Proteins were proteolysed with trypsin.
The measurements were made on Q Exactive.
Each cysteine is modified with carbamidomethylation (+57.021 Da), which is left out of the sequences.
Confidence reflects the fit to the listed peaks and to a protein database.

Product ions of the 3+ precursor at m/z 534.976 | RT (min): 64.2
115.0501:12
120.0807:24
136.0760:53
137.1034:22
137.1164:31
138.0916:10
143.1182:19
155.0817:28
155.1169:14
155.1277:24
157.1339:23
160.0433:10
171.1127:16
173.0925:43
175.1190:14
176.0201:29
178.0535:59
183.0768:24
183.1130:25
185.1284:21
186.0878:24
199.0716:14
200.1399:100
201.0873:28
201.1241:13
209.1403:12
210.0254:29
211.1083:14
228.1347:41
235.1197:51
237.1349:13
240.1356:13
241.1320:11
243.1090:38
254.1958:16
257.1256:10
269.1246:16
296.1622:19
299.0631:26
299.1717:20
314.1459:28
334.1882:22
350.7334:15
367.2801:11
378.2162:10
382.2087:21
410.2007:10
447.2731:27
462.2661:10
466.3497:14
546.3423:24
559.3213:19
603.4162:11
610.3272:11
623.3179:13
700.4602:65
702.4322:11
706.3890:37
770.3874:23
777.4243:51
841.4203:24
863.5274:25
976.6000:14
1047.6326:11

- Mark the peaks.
  imm Y (136.0760); y1-H2O (137.1164); y1 (155.1277); a2 (173.0925); b2-H2O (183.0768); b2 (201.0873); int(LGG) (228.1347); int(GGQ) (243.1090); y2 (254.1958); int(GQA) (257.1256); b3-H2O (296.1622); int(ALGG) (299.1717); int(GGQA) (314.1459); int(PHV) (334.1882); y6++ (350.7334); y3 (367.2801); b5-H2O (410.2007); int(PHVL) (447.2731); y4 (466.3497); int(PHVLV) (546.3423); y5 (603.4162); y6 (700.4602); y7 (863.5274); y8 (976.6000); y9 (1047.6326)

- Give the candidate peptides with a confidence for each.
  EALGGQALYPHVLVK[Label:13C(6)15N(2)]
Confidence: secure, 99%

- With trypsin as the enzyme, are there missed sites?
  No missed cleavages.

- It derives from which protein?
  Heterogeneous nuclear ribonucleoprotein U-like protein 1 (HNRNPUL1, Q9BUJ2), residues 361 to 375.

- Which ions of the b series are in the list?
  b2.